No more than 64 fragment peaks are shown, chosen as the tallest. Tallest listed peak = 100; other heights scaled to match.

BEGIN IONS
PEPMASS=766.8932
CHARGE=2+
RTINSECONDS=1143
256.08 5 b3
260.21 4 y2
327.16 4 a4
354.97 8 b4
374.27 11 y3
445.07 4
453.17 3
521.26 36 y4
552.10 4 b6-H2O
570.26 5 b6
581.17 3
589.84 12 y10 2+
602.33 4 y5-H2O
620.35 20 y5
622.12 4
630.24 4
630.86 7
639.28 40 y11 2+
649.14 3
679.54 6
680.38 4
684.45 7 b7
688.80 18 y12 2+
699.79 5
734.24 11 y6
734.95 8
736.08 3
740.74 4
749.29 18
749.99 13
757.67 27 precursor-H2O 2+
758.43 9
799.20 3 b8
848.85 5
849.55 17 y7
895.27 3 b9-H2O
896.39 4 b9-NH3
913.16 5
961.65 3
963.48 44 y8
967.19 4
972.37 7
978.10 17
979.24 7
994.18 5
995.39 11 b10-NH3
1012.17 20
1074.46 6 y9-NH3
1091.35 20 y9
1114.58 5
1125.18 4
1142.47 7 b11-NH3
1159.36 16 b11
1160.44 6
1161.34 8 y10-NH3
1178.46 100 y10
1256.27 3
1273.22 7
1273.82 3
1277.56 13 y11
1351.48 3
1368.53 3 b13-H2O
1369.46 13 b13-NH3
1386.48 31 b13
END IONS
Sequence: GVVVSQNDNVM(ox)NLK (prob. 0.99)
Chemical formula: C63H109N19O23S
Theoretical neutral mass: 1531.7664 Da
Explained intensity: 72%
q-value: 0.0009

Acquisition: The sample analysed here came from Lactiplantibacillus plantarum WCFS1. Lactobacillus plantarum WCFS1 wild type and its lgt (prolipoprotein diacylglyceryl transferase) deletion mutant were compared by proteomics of culture supernatant proteins. The aim was to see how loss of lipoprotein acylation changes the secreted proteins, including release of lipoproteins. The sample: strain: WCFS1; material: culture supernatant proteins; medium: chemically defined medium; extract: TCA precipitation, SDS-PAGE gel slices; genotype: lgt deletion mutant; fraction: gel slice 5. Peptides were produced with trypsin as the protease. The instrument was LTQ Orbitrap, and the fragmentation method was CID. Fragment masses are of low resolution, good to about 0.5 m/z.